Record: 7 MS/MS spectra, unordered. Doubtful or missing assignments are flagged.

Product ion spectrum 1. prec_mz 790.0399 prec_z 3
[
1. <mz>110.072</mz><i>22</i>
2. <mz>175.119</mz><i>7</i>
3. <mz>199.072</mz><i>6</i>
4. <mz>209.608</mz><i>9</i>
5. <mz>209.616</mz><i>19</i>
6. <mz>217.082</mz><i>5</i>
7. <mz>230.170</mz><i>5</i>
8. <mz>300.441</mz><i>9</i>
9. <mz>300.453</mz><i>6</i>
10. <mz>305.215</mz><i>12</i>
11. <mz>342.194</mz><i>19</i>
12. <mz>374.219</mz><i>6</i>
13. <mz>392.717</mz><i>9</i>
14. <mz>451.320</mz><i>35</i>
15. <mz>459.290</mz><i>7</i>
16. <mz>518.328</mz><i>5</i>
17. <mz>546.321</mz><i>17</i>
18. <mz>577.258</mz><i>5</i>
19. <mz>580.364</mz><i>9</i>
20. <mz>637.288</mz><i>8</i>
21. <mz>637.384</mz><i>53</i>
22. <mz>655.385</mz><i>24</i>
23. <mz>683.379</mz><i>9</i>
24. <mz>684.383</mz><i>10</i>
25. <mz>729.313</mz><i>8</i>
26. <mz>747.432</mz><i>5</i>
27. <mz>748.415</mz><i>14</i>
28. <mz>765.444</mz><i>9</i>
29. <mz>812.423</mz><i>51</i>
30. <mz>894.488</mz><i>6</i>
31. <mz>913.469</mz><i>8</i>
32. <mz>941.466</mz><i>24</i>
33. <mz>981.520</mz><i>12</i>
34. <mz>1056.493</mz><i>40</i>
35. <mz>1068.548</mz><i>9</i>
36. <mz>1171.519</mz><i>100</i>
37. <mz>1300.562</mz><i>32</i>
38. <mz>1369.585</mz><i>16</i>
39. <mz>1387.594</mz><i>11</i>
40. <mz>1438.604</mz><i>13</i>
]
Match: [TMTpro]-PGSHEEDDESSEQGEK[TMTpro] (0.99)
Observed mass: 2367.098 Da
Marked peaks: immonium H at 110.072; internal-ES-H2O at 199.072; internal-ES at 217.082; intact tag at 305.215; b4++ at 342.194; y4-H2O++ at 374.219; y1 at 451.320; b2 at 459.290; a3 at 518.328; b3 at 546.321; b8-H2O++ at 577.258; y2 at 580.364; y3 at 637.384; a4 at 655.385; b4 at 683.379; y4-H2O at 747.432; y4-NH3 at 748.415; y4 at 765.444; b5 at 812.423; y5 at 894.488; a6 at 913.469; b6 at 941.466; y6 at 981.520; b7 at 1056.493; y7 at 1068.548; b8 at 1171.519; b9 at 1300.562; b10-H2O at 1369.585; b10 at 1387.594

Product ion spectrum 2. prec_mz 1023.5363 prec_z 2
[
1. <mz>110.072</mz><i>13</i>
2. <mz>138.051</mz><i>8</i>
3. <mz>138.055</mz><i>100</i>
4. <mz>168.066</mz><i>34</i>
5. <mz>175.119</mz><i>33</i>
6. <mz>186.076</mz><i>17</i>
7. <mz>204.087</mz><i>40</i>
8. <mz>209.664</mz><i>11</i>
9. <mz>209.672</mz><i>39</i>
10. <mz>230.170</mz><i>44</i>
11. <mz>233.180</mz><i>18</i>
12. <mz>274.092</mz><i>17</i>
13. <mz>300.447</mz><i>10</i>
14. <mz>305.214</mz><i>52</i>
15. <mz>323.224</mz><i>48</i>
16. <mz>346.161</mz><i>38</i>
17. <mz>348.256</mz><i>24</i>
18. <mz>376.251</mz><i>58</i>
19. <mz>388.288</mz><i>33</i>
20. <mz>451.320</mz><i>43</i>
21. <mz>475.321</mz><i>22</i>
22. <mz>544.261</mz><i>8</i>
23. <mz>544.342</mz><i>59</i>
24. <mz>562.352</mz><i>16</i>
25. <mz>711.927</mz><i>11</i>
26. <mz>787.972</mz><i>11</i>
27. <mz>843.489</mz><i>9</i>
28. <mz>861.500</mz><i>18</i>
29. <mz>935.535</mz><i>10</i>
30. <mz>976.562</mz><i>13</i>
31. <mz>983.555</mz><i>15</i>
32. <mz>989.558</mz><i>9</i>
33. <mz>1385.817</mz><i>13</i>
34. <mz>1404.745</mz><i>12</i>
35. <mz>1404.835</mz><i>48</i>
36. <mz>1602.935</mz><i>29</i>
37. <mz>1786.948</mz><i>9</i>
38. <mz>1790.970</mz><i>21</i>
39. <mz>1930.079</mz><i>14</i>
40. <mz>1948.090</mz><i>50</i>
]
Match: [TMTpro]-AVS[Phospho]PTETK[TMTpro]PTPTE (0.85) / [TMTpro]-AVSPT[Phospho]ETK[TMTpro]PTPTE (0.05) / [TMTpro]-AVSPTET[Phospho]K[TMTpro]PTPTE (0.05)
The site of the modification is ambiguous.
Observed mass: 2045.058 Da
Marked peaks (best match): intact tag at 305.214; y3 at 346.161; a1 at 348.256; b1 at 376.251; b2 at 475.321; y5 at 544.261; b3-H3PO4 at 544.342; internal-PTETK[TMTpro] at 861.500; y6 at 976.562; y10 at 1404.745; b8-H3PO4 at 1404.835; b10-H3PO4 at 1602.935

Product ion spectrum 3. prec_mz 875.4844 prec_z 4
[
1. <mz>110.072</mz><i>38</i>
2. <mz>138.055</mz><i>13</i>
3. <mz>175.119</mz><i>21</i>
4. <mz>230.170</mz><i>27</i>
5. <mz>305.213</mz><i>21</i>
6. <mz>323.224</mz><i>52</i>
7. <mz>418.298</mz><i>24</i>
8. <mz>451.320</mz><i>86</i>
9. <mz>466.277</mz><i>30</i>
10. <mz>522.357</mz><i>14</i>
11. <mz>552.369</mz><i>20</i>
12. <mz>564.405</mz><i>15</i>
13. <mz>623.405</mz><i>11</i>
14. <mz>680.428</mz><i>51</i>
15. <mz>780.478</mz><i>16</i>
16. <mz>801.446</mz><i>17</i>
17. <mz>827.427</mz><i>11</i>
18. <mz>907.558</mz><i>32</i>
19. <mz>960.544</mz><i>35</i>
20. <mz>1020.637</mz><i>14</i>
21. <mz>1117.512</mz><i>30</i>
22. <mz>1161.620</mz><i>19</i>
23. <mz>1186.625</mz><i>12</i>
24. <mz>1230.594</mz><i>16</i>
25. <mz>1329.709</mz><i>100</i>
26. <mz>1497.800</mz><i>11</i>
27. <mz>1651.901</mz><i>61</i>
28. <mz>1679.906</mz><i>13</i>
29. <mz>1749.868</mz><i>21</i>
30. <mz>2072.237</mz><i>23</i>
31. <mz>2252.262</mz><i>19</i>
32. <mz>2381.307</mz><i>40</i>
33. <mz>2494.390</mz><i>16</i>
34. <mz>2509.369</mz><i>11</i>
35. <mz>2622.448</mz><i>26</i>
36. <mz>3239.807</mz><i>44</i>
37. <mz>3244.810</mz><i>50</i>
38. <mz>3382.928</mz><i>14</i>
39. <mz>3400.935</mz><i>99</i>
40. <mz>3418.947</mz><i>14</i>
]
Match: [TMTpro]-VERSVRPTDSNVSPAISIHEIGAVGATK[TMTpro] (0.60)
Observed mass: 3497.908 Da
Marked peaks: immonium H at 110.072; intact tag at 305.213; y1 at 451.320; y2 at 552.369; y3 at 623.405; y4 at 680.428; y7 at 907.558; y8 at 1020.637

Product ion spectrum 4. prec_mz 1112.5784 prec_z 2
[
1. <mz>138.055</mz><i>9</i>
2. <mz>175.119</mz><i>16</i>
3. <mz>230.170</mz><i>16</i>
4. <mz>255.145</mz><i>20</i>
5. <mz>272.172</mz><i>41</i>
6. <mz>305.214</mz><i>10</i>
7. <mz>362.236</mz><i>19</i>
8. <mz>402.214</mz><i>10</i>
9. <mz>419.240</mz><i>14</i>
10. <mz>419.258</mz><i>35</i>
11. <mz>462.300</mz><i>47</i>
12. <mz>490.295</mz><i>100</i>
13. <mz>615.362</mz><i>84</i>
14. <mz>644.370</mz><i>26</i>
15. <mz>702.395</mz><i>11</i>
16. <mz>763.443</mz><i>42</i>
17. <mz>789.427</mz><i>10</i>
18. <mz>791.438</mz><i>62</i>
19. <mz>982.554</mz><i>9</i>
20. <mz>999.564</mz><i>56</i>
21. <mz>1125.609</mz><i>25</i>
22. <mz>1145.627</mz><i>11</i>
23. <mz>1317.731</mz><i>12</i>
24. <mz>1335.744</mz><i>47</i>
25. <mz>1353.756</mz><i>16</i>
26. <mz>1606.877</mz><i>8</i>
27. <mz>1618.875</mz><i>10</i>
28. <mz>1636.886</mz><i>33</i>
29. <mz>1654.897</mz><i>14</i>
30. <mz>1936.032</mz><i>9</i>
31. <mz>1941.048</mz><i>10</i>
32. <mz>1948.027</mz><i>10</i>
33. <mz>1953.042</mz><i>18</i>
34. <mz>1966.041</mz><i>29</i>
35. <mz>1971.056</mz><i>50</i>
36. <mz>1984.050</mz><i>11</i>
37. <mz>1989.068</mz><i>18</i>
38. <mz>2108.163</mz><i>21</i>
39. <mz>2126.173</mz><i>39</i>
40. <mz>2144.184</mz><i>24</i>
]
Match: [TMTpro]-GGAPGFPLGS[Phospho]PLSSPVFPR (0.99)
Observed mass: 2223.142 Da
Marked peaks: y1 at 175.119; y2-NH3 at 255.145; y2 at 272.172; intact tag at 305.214; b1 at 362.236; y3-NH3 at 402.214; y3 at 419.240; b2 at 419.258; a3 at 462.300; b3 at 490.295; y5 at 615.362; b5 at 644.370; y6 at 702.395; a6 at 763.443; y7 at 789.427; b6 at 791.438; y9 at 999.564; y11-H3PO4 at 1125.609; y13-H3PO4 at 1335.744; y16-H3PO4 at 1636.886

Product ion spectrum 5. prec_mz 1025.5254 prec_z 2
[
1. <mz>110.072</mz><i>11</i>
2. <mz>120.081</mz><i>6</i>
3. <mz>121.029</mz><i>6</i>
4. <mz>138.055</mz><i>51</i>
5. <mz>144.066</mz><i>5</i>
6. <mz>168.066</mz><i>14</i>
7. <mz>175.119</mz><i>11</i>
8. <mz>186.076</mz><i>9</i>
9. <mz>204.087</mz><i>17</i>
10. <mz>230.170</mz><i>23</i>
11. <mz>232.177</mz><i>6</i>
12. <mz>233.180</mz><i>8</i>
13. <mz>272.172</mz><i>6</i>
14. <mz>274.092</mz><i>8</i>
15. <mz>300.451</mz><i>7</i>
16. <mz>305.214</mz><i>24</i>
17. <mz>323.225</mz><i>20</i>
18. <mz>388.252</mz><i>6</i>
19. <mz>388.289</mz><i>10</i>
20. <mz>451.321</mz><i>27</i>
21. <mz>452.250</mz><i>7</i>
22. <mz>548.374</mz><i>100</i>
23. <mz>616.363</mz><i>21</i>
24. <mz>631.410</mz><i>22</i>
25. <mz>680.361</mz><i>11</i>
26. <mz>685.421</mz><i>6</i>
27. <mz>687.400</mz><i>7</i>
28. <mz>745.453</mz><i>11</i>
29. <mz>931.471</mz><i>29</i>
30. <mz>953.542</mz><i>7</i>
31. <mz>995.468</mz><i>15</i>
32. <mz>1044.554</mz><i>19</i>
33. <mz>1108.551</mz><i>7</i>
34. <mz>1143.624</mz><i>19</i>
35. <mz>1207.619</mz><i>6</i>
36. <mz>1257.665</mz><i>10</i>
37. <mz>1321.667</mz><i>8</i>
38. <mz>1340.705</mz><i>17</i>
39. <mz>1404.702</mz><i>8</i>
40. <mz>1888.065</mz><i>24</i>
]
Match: [TMTpro]-M[Oxidation]LDAEDIVNT[Phospho]PK[TMTpro] (0.99)
Observed mass: 2049.036 Da
Marked peaks: intact tag at 305.214; y1 at 451.321; b1 at 452.250; y2 at 548.374; b3-CH4SO at 616.363; y3-H3PO4 at 631.410; b3 at 680.361; b4-CH4SO at 687.400; y4-H3PO4 at 745.453; b6-CH4SO at 931.471; b6 at 995.468; b7-CH4SO at 1044.554; b7 at 1108.551; b8-CH4SO at 1143.624; b8 at 1207.619; b9-CH4SO at 1257.665; b9 at 1321.667; b10-H3PO4 at 1404.702

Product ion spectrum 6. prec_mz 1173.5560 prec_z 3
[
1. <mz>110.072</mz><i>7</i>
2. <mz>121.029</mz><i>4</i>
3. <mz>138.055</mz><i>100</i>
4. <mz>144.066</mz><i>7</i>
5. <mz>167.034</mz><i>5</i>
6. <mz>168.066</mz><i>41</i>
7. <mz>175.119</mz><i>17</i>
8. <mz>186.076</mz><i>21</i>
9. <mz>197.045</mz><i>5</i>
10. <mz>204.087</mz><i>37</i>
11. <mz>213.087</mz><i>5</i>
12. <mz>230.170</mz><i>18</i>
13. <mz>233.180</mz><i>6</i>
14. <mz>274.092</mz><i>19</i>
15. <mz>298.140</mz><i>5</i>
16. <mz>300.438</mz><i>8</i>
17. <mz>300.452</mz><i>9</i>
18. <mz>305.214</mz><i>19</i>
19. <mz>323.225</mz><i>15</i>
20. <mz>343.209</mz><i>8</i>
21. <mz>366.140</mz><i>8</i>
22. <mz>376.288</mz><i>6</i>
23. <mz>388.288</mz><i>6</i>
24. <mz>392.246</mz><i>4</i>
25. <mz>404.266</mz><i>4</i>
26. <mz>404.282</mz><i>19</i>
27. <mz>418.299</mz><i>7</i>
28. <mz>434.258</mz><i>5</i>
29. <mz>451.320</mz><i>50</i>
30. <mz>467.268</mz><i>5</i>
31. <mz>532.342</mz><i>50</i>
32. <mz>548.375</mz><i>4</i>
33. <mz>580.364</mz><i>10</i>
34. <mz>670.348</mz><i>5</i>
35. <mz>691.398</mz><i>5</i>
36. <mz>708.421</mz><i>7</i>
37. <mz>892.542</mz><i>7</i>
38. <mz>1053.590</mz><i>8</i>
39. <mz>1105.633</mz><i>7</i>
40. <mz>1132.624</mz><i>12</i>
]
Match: [TMTpro]-VQPPPETPAEEEM[Oxidation]ETET[Phospho]EAEALQEK[TMTpro] at M+2 (0.45) / [TMTpro]-VQPPPETPAEEEM[Oxidation]ET[Phospho]ETEAEALQEK[TMTpro] at M+2 (0.30) / [TMTpro]-VQPPPET[Phospho]PAEEEM[Oxidation]ETETEAEALQEK[TMTpro] at M+2 (0.15)
The site of the modification is ambiguous.
Observed mass: 3517.646 Da (M+2 peak)
Marked peaks (best match): internal-PAE at 298.140; intact tag at 305.214; a1 at 376.288; b1 at 404.282; y1 at 451.320; b2 at 532.342; y2 at 580.364; y3-NH3 at 691.398; y3 at 708.421; y5 at 892.542; b7 at 1053.590; b8-H2O at 1132.624

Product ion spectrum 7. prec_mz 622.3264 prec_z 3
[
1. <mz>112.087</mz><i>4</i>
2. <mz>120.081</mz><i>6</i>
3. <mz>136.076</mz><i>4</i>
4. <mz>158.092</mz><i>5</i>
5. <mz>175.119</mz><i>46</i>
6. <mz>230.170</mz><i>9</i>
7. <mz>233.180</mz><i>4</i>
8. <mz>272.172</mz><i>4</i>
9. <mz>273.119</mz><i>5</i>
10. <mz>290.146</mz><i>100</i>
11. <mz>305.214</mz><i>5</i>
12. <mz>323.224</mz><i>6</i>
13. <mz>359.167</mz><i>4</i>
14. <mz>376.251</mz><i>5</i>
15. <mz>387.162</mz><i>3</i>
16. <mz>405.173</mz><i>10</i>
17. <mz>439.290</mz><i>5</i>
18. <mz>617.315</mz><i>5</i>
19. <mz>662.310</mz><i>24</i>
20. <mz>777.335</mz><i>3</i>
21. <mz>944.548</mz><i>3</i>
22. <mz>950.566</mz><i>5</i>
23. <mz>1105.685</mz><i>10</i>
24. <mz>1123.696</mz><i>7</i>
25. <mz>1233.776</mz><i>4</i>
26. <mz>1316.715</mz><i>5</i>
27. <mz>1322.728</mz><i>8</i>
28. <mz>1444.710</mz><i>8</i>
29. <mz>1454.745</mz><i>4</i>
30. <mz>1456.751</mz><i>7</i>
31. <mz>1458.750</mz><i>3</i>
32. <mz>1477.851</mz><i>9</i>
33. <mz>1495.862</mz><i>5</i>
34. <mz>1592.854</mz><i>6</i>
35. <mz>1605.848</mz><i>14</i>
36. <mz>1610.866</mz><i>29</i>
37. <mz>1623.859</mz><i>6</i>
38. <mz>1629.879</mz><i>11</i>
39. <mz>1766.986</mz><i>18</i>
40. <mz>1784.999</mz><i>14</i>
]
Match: [TMTpro]-AK[TMTpro]SLDGVT[Phospho]N[Deamidated]DR (0.35)
Observed mass: 1863.957 Da
Marked peaks: immonium R-NH3 at 112.087; y1-NH3 at 158.092; y1 at 175.119; y2-NH3 at 273.119; y2 at 290.146; intact tag at 305.214; b1 at 376.251; y3-H2O at 387.162; y3 at 405.173; b3-H2O++ at 439.290; b5-H2O at 1105.685; b5 at 1123.696; b9-H3PO4 at 1477.851

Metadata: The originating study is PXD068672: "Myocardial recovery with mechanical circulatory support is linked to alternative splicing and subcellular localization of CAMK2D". Species of origin: Homo sapiens. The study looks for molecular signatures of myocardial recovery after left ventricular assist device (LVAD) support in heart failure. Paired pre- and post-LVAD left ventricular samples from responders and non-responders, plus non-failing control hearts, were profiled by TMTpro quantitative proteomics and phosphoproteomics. SP3 digestion with Lys-C/trypsin, serial TiO2 then Fe-NTA phosphopeptide enrichment, TMTpro labelling, high-pH reversed-phase fractionation into 12 fractions, nanoLC C18 on Q Exactive HF-X, MS2 by HCD. Proteins were proteolysed with trypsin. MS/MS acquired on Q Exactive HF-X. Fragment peaks have been charge-reduced to 1+ wherever their charge could be determined.